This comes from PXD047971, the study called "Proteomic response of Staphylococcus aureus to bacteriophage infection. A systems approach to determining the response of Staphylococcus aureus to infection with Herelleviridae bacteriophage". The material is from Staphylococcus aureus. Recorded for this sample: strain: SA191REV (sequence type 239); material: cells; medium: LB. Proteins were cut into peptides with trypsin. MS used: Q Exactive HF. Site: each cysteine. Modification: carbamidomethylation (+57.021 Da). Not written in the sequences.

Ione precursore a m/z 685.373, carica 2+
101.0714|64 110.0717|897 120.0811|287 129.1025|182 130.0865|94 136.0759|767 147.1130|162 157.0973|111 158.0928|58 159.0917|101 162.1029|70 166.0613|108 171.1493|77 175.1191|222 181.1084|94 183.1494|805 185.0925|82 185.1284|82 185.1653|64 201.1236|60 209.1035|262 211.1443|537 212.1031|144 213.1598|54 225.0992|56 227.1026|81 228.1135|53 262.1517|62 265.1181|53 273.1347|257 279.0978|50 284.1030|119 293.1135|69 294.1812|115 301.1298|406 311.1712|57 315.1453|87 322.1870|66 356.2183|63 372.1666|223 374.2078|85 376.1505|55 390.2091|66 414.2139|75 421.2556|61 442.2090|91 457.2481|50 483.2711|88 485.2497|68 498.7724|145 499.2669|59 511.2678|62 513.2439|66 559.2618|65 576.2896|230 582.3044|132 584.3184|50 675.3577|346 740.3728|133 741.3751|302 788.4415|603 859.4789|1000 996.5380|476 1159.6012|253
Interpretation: PIYHAIVWQSR (prob. 99%)
Theoretical neutral mass: 1368.7303 Da; Share of listed intensity explained: 75%; Bond coverage: 9 of 10; From protein: Glycerol kinase (glpK, P63741); Protein's organism: Staphylococcus aureus; Residues the ladder does not order: P1-I2
Explained peaks:
| m/z | ion |
|---|---|
| 101.07 | immonium Q |
| 110.07 | immonium H |
| 136.08 | immonium Y |
| 158.09 | y1-NH3+ |
| 159.09 | immonium W |
| 175.12 | y1+ |
| 181.11 | internal HA-CO |
| 183.15 | a2+ |
| 185.13 | internal AI |
| 185.17 | internal IV-CO |
| 209.10 | internal HA |
| 211.14 | b2+ |
| 213.16 | internal IV |
| 262.15 | y2+ |
| 273.13 | internal YH-CO |
| 301.13 | internal YH |
| 315.15 | internal WQ |
| 322.19 | internal HAI |
| 372.17 | internal YHA |
| 374.21 | b3+ |
| 390.21 | y3+ |
| 414.21 | internal IYH |
| 421.26 | internal HAIV |
| 483.27 | a4+ |
| 485.25 | internal IYHA |
| 498.77 | y8++ |
| 511.27 | b4+ |
| 559.26 | y4-NH3+ |
| 576.29 | y4+ |
| 582.30 | b5+ |
| 675.36 | y5+ |
| 788.44 | y6+ |
| 859.48 | y7+ |
| 996.54 | y8+ |
| 1159.60 | y9+ |